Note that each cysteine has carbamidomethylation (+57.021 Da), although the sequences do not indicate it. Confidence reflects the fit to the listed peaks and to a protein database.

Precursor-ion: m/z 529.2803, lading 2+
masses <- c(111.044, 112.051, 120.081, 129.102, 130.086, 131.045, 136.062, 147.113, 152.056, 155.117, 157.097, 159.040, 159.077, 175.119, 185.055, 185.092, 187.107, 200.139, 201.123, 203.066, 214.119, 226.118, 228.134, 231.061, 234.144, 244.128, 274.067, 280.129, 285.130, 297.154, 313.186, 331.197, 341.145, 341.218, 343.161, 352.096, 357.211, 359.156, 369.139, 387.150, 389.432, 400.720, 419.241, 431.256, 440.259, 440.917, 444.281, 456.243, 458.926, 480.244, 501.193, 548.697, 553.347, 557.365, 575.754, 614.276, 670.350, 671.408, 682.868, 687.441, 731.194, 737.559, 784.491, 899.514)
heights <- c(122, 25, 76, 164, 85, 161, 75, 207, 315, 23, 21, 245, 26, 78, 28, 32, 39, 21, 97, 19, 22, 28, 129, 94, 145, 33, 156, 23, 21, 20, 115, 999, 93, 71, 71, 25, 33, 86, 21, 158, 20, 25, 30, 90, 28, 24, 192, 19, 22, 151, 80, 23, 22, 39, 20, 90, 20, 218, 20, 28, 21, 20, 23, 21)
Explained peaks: 147.11 y(1) | 234.14 y(2) | 331.20 y(3) | 444.28 y(4) | 557.37 y(5) | 671.41 y(6) | 784.49 y(7) | 899.51 y(8) | 159.04 b(1) | 274.07 b(2) | 387.15 b(3) | 501.19 b(4) | 614.28 b(5) | 129.10 y(1)-H2O | 130.09 y(1)-NH3 | 313.19 y(3)-H2O | 369.14 b(3)-H2O | 131.05 a(1) | 359.16 a(3) | 157.10 internal PS-CO | 185.09 internal PS | 200.14 internal IN-CO | 228.13 internal IN | 341.22 internal INL | 343.16 internal DIN | 456.24 internal DINL
ID: (+43.01)-DDINLLPSK, probability 99%
Monoisotopic mass: 1056.5451 Da | Precursor error: +0.9 ppm | Protein match: Targeting protein for Xklp2 (TPX2, Q9ULW0) | Taxon: Homo sapiens | Order taken from the database: none

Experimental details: The origin of the sample is Homo sapiens. Metastatic castration resistant prostate cancer tissues obtained at rapid autopsy were profiled by phosphoproteomics and integrated with mutational and transcriptomic data to infer activated kinases and signaling networks per patient. Patient pathway profiles were compared with prostate cancer cell lines such as 22Rv1. Digestion: trypsin. Peptides were fragmented with HCD.